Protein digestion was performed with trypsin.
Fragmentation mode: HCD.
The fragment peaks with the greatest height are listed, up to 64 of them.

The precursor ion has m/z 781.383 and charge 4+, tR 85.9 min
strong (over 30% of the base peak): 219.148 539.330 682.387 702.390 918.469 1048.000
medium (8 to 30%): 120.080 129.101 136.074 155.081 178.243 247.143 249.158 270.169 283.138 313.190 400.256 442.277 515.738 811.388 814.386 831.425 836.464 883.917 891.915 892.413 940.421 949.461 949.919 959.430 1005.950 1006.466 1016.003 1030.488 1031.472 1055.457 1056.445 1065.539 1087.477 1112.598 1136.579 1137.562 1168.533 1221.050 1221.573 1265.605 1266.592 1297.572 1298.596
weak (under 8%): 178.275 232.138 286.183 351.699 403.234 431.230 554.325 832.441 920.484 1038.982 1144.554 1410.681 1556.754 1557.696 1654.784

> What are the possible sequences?
KLSAPGQPGLYIDQDELEIDEDEYKEK (0.99)

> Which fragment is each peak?
m/z 811.388: y6
m/z 940.421: y7
m/z 1055.457: y8
m/z 1168.533: y9
m/z 1297.572: y10
m/z 1410.681: y11
m/z 891.915: y14²⁺
m/z 1005.950: y16²⁺
m/z 1087.477: y17²⁺
m/z 1221.050: y20²⁺
m/z 814.386: y20³⁺
m/z 400.256: b4
m/z 249.158: b5²⁺
m/z 554.325: b6
m/z 682.387: b7
m/z 836.464: b9
m/z 1112.598: b11
m/z 129.101: y1-H2O
m/z 283.138: internal PGQ
m/z 431.230: internal PGLY
m/z 136.074: imm. Y
m/z 892.413: y14²⁺ isotope